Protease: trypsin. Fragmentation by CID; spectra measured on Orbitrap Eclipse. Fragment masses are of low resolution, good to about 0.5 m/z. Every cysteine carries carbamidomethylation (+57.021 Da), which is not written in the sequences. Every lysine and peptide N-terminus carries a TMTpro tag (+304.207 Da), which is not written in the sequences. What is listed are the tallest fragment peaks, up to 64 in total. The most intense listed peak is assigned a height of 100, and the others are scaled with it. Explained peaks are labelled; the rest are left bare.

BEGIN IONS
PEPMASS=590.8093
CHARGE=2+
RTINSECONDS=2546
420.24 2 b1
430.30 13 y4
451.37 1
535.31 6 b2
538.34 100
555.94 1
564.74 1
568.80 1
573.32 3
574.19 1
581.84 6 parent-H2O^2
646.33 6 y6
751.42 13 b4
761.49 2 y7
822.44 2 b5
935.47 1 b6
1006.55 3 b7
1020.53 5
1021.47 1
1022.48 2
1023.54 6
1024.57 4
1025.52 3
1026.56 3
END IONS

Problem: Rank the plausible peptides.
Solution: DDTDALAR (99%)

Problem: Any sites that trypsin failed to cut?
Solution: None were missed.

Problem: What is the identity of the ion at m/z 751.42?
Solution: The peak at m/z 751.42 comes from b4, that is, the first 4 residues (DDTD), charge 1+.